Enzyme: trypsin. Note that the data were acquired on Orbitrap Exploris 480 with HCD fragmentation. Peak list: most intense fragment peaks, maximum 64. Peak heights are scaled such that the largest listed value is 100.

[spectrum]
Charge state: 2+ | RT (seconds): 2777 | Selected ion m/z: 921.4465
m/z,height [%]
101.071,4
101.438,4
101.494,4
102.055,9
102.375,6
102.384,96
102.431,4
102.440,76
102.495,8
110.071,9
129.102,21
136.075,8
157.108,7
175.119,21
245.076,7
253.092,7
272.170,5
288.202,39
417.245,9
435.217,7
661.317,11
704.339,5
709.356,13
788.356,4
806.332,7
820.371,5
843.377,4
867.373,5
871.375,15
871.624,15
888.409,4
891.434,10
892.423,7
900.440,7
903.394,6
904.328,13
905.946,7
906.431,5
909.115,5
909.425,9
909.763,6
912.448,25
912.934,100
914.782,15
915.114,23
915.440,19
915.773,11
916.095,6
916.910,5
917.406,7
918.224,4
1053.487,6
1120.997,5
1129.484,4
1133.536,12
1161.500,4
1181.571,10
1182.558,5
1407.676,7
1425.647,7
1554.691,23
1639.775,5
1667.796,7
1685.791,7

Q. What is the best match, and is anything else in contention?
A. RFMPEKGSAEYEELR
Probability correct: 99%

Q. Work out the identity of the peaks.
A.
102.055 Imm-E
136.075 Imm-Y
157.108 y1-H2O
175.119 y1
288.202 y2
417.245 y3
435.217 b3
661.317 b5
704.339 y12++
709.356 y5
820.371 y6-H2O
891.434 y7-H2O
909.425 y7
912.448 prec-H2O++
912.934 prec-NH3++
915.440 b8-H2O
1053.487 y9
1133.536 b10
1181.571 y10
1407.676 y12
1425.647 b12
1554.691 b13
1639.775 a14
1667.796 b14
1685.791 y14

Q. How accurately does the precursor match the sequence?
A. Using the theoretical m/z of 921.4462, one obtains an error of +0.4 ppm.

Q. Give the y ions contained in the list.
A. y1, y2, y3, y5, y7, y9, y10, y12 and y14.